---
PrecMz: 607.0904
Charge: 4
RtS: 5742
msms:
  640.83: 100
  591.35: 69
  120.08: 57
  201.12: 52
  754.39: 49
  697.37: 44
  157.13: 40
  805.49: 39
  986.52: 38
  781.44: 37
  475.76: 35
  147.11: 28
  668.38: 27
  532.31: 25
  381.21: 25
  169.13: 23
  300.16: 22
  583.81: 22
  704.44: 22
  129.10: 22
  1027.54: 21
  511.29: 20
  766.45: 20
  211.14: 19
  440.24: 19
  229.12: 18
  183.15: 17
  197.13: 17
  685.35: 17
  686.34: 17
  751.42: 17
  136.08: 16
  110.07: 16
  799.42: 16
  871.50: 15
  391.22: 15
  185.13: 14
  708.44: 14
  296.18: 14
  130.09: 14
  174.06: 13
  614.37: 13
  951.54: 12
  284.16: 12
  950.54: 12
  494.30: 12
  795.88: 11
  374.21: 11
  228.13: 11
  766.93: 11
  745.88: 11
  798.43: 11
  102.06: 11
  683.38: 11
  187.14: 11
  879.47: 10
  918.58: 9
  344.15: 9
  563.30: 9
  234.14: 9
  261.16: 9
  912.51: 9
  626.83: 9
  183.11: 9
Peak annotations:
  110.07 imm(H)
  129.10 y1-H2O
  130.09 y1-NH3
  136.08 imm(Y)
  147.11 y1
  157.13 internal AI-CO
  183.15 internal LP-CO
  185.13 internal AI
  201.12 y2-NH3
  211.14 internal LP
  228.13 internal NL
  296.18 y5^2+
  374.21 internal PIY
  381.21 y3
  440.24 b8^2+
  475.76 b9^2+
  494.30 y4
  532.31 b10^2+
  583.81 b11^2+
  591.35 y5
  614.37 b6
  640.83 b12^2+
  697.37 b13^2+
  704.44 y6
  745.88 b14-NH3^2+
  751.42 b7
  754.39 b14^2+
  805.49 y7
  879.47 b8
  918.58 y8
Possible identities:
1. STRGLVHQAICNLNITLPIYAK, 0.99
Modifications: none | Chemical formula: C108H181N31O30S | Calculated mass: 2424.3311 Da | Precursor mass error: +0.6 ppm | Bond coverage: 15 of 21 | Protein match: Ankyrin-2 (Ank2, Q8C8R3) | Species: Mus musculus | Precursor neutral mass: 2424.332 Da | Residues whose order the peaks leave open: S1-V6, Y20-A21

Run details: The sample originates from Mus musculus. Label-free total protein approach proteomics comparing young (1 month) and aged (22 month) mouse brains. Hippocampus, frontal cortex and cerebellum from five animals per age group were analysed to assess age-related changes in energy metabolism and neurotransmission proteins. The sample: strain: C57BL/10J; extract: SDS lysate, MED FASP LysC and trypsin digest. Protease for the digest: trypsin. The instrument was Q Exactive HF, and the fragmentation method was HCD.